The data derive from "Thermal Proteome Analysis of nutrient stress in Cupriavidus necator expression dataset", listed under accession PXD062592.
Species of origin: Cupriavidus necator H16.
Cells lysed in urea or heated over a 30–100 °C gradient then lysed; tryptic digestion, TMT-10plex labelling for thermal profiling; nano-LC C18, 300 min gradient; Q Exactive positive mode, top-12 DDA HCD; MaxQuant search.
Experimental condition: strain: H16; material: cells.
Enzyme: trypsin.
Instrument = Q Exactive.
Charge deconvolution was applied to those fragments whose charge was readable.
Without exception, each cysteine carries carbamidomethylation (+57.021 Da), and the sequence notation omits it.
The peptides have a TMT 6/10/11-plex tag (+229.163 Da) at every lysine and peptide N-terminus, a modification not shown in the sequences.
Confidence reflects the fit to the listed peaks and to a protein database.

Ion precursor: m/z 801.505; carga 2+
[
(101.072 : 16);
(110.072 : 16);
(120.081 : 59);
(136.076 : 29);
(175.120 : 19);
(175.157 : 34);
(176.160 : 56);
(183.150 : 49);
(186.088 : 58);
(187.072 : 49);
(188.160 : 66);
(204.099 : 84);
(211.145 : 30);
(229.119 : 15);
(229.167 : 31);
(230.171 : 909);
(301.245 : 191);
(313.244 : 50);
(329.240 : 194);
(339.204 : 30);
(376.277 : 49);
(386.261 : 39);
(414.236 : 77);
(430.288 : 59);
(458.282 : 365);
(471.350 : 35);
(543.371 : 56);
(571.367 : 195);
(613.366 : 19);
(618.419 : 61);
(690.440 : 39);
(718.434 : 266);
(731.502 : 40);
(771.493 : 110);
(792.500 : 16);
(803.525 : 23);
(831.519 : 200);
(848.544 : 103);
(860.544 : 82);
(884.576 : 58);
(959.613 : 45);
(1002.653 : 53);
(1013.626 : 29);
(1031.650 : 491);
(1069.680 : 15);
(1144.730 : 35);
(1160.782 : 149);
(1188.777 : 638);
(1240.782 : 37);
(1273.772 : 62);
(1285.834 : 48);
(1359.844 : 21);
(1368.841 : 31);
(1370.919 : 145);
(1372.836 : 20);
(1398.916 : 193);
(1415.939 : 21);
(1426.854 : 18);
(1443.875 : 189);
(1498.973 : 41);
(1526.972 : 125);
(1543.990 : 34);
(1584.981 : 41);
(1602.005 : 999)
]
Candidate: VEIFLKPIQG, probability 99%
Protein match: OmpA family protein (H16_A2944, Q0K7K1)
Matched peaks:
204.099	y2
414.236	y4
771.493	y5
884.576	y6
1031.650	y7
1144.730	y8
1273.772	y9
329.240	b1
458.282	b2
571.367	b3
718.434	b4
831.519	b5
1188.777	b6
1285.834	b7
1398.916	b8
1526.972	b9
186.088	y2-H2O
187.072	y2-NH3
301.245	a1
430.288	a2
543.371	a3
690.440	a4
803.525	a5
1160.782	a6
1370.919	a8
1498.973	a9
792.500	p-H2O²⁺
1602.005	p
183.150	int(PI-CO)
211.145	int(PI)
339.204	int(PIQ)
471.350	int(LK)
618.419	int(FLK)
731.502	int(IFLK)
101.072	immonium Q
120.081	immonium F
230.171	cleaved tag